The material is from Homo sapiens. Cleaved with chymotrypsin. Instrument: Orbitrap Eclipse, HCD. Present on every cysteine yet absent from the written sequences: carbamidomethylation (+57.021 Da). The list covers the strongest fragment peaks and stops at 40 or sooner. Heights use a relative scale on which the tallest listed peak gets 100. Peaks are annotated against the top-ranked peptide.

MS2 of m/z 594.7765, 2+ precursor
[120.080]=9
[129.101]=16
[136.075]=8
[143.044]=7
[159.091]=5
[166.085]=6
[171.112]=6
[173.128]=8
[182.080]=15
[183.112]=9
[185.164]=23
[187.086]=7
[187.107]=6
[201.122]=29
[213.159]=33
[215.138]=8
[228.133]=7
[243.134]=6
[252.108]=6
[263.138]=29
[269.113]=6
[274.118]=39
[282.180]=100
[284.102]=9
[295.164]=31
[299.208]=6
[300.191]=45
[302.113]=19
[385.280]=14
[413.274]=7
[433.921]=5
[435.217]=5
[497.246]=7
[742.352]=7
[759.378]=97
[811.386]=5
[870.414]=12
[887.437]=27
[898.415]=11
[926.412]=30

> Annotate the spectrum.
- imm. F, 120.080
- imm. W, 159.091
- y1+, 166.085
- y2+, 263.138
- a2+, 274.118
- b2-H2O+, 284.102
- b2+, 302.113
- y7-H2O++, 435.217
- internal PREN, 497.246
- y6-NH3+, 742.352
- y6+, 759.378
- y7-NH3+, 870.414
- y7+, 887.437
- a7+, 898.415
- b7+, 926.412

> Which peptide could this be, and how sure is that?
DWQPRENPF
Match confidence: 99%

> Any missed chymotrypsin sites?
Missed cleavage count: 1; located after W2.

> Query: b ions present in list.
b2 and b7.

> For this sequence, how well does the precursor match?
theoretical_mz=594.7753; error=+2.1 ppm.

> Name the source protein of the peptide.
TP53-binding protein 1 (TP53BP1, Q12888), residues 1861 to 1869.